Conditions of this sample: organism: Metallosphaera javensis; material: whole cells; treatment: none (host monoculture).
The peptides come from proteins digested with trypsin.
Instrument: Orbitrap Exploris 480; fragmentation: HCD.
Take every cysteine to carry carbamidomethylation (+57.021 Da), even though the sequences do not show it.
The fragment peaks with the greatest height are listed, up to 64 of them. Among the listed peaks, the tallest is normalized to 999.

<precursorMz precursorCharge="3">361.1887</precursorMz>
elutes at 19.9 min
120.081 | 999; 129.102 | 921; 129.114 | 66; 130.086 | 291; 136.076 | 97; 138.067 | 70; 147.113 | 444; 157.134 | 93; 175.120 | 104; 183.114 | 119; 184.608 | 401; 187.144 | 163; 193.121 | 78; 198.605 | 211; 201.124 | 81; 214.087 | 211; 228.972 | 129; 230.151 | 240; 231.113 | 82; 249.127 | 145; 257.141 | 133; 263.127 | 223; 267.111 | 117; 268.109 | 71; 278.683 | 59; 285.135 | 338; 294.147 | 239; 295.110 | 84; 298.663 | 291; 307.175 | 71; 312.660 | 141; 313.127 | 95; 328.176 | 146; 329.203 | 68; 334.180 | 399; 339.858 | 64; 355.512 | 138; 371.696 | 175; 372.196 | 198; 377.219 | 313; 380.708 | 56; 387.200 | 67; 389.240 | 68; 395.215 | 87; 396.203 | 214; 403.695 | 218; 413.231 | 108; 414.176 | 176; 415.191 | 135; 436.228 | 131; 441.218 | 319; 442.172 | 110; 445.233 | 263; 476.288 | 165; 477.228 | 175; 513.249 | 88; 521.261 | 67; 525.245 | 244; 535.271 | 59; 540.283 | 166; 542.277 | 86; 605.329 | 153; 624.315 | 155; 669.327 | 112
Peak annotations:
147.113 → y1 +K
294.147 → y2 +M[+15.9949]
441.218 → y3 +F
540.283 → y4 +V
669.327 → y5 +E
403.695 → y6(2+) +H
477.228 → y7(2+) +F
413.231 → b3 +KFH
542.277 → b4 +E
129.102 → y1-18
130.086 → y1-17
230.151 → y2-64
377.219 → y3-64
476.288 → y4-64
605.329 → y5-64
371.696 → y6-64(2+)
445.233 → y7-64(2+)
395.215 → b3-18
396.203 → b3-17
198.605 → b3-17(2+)
525.245 → b4-17
263.127 → b4-17(2+)
624.315 → b5-17
312.660 → b5-17(2+)
339.858 → p-64(3+)
355.512 → p-17(3+)
414.176 → int FHE
513.249 → int FHEV
120.081 → imm F
Leading candidate: KFHEVFM[+15.9949]K, 0.99
Mods: oxidation on M7 | Matched intensity: 61% | Bonds covered: 7 of 7